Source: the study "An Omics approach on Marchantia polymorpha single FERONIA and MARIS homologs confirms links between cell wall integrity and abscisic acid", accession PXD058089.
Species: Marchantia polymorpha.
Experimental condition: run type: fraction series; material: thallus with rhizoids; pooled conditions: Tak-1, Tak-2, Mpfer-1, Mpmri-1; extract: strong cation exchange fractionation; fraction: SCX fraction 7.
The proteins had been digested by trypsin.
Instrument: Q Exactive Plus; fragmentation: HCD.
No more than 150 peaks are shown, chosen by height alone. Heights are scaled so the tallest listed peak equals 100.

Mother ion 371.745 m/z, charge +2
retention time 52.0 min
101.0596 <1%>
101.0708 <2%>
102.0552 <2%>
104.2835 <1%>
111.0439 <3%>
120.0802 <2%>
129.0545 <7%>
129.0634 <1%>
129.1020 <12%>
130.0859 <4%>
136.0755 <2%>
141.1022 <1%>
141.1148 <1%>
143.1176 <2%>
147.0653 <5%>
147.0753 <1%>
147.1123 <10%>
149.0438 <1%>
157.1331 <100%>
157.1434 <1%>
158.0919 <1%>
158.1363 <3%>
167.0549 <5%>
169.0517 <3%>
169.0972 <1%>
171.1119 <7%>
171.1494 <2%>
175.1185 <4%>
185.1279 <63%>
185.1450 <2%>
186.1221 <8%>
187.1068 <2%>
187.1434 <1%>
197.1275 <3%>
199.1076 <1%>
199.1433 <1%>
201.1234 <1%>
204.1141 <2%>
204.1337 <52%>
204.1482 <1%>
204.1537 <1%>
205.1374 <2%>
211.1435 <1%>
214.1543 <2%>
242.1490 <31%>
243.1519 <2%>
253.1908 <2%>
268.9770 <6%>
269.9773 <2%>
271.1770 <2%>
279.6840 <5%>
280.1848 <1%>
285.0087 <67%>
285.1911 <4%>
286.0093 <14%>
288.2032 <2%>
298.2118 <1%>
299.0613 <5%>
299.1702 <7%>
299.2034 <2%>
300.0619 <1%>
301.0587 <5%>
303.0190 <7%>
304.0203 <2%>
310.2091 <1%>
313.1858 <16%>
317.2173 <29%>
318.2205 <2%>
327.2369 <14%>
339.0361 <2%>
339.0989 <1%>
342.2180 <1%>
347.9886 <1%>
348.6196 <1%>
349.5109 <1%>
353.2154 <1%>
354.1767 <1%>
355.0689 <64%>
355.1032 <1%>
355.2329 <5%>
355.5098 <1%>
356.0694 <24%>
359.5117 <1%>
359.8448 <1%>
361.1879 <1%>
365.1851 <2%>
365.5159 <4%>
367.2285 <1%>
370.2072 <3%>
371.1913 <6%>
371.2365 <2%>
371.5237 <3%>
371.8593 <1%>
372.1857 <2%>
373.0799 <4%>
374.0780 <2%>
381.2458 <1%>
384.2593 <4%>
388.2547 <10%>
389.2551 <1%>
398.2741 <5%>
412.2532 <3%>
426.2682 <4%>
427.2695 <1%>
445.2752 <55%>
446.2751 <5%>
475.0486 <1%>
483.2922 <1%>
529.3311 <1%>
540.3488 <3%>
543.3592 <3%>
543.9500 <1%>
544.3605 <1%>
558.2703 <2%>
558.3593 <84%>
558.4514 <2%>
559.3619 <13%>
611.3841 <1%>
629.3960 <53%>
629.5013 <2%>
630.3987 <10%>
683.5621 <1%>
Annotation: 147.1123 [y1 +K], 204.1337 [y2 +G], 317.2173 [y3 +I], 388.2547 [y4 +A], 445.2752 [y5 +G], 558.3593 [y6 +L], 279.6840 [y6++], 629.3960 [y7 +A], 185.1279 [b2 +LA], 298.2118 [b3 +L], 355.2329 [b4 +G], 426.2682 [b5 +A], 129.1020 [y1-H2O], 130.0859 [y1-NH3], 186.1221 [y2-H2O], 187.1068 [y2-NH3], 157.1331 [a2], 327.2369 [a4], 398.2741 [a5], 143.1176 [internal-LG-CO], 171.1119 [internal-LG], 242.1490 [internal-ALG], 299.1702 [internal-GAIG], 313.1858 [internal-ALGA], 158.1363 [a2 M+1], 205.1374 [y2 M+1], 243.1519 [internal-ALG M+1], 280.1848 [y6++ M+1], 318.2205 [y3 M+1], 389.2551 [y4 M+1], 427.2695 [b5 M+1], 446.2751 [y5 M+1], 559.3619 [y6 M+1], 630.3987 [y7 M+1]
Hits:
#1 LALGAIGK 99%
PTMs: none
Molecular formula: C34H63N9O9
Monoisotopic mass: 741.4749 Da
Share of listed intensity explained: 64%
Bonds covered: 7 of 7
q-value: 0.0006
Observed mass: 741.475 Da